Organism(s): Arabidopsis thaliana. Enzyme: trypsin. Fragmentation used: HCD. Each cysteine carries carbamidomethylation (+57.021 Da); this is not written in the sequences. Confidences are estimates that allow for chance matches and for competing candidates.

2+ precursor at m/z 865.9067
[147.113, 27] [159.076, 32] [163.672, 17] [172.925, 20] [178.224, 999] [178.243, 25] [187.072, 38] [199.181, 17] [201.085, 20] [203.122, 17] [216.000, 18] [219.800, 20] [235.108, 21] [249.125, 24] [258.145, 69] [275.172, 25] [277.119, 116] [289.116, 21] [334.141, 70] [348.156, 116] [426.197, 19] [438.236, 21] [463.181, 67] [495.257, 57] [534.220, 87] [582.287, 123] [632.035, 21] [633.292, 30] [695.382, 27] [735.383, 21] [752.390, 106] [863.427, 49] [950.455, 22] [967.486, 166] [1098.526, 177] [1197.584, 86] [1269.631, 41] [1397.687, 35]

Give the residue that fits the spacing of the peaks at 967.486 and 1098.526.
A difference of 131.040 is observed; it matches methionine (M), residue mass 131.040.

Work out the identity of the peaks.
- y1, 147.11
- a2, 159.08
- b2, 187.07
- internal EA, 201.09
- internal FE-CO, 249.13
- y2-NH3, 258.15
- y2, 275.17
- internal FE, 277.12
- b3, 334.14
- internal AFE, 348.16
- y3, 438.24
- b4, 463.18
- y4, 495.26
- b5, 534.22
- y5, 582.29
- b6, 633.29
- y6, 695.38
- y7, 752.39
- y8-NH3, 863.43
- y9-NH3, 950.46
- y9, 967.49
- y10, 1098.53
- y11, 1197.58
- y13, 1397.69

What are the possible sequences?
DAFEAVMSQGLSGYQK [0.99]

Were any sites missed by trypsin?
Count: 0.

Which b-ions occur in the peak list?
b2, b3, b4, b5 and b6.

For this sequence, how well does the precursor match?
The theoretical value, m/z 865.9063, yields a relative error of +0.4 ppm.

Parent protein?
GLABROUS1 enhancer-binding protein-like 1 (GPL1, Q8VYD2), residues 321 to 336; number of other genes with the same peptide: 4.